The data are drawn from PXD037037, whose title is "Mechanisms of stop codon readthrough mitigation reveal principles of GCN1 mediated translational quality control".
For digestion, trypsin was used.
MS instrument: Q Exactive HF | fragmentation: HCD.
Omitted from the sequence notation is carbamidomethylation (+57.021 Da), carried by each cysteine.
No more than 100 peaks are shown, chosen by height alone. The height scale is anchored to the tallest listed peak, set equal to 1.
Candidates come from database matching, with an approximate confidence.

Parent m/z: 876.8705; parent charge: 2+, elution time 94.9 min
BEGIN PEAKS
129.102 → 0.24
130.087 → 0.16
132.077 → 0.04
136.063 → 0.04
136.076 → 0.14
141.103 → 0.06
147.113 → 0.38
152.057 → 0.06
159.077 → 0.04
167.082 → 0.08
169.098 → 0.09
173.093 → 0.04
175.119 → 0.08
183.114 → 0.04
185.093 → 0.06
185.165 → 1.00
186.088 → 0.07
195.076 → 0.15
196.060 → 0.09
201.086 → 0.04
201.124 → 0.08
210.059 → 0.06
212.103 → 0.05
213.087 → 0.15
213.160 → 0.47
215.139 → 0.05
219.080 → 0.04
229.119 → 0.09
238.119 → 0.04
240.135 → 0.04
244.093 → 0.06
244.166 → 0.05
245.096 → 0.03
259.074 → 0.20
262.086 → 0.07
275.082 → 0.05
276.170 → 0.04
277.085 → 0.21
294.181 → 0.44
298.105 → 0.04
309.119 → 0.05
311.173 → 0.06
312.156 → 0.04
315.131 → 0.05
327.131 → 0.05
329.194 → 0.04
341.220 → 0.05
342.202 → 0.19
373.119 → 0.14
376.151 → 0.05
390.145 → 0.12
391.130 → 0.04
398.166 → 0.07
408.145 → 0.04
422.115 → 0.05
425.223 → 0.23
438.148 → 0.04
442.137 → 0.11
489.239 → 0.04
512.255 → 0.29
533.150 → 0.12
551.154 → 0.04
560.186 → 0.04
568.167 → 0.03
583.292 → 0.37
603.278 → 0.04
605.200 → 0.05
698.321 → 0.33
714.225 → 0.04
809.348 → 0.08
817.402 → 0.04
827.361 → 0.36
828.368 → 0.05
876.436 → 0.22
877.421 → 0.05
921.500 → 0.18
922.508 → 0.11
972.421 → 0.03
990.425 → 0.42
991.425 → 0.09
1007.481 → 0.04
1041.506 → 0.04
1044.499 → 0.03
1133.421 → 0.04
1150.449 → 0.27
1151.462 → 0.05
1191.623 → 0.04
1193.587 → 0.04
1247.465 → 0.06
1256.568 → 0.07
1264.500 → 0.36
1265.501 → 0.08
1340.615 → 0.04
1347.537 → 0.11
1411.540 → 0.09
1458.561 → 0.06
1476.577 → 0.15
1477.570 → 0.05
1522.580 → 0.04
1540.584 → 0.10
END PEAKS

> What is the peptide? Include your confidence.
LVEM(ox)NCYEDASMFK, very strong

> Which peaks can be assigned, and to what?
147.113 y_1 | 294.181 y_2 | 425.223 y_3 | 512.255 y_4 | 583.292 y_5 | 698.321 y_6 | 827.361 y_7 | 990.425 y_8 | 1150.449 y_9 | 1264.500 y_10 | 1411.540 y_11 | 1540.584 y_12 | 213.160 b_2 | 342.202 b_3 | 489.239 b_4 | 603.278 b_5 | 129.102 y_1-H2O | 130.087 y_1-NH3 | 276.170 y_2-H2O | 809.348 y_7-H2O | 972.421 y_8-H2O | 1133.421 y_9-NH3 | 1247.465 y_10-NH3 | 1347.537 y_11-CH4SO | 1476.577 y_12-CH4SO | 1522.580 y_12-H2O | 991.425 b_8-CH4SO | 185.165 a_2 | 159.077 internal-AS | 201.124 internal-VE-CO | 219.080 internal-SM | 229.119 internal-VE | 259.074 internal-EM(ox)-H2O | 262.086 internal-M(ox)N | 275.082 internal-NC | 277.085 internal-EM(ox) | 373.119 internal-EM(ox)N-H2O | 391.130 internal-EM(ox)N | 422.115 internal-M(ox)NC | 438.148 internal-NCY | 136.076 immonium Y | 828.368 y_7 isotope | 1151.462 y_9 isotope | 1265.501 y_10 isotope | 1477.570 y_12-CH4SO isotope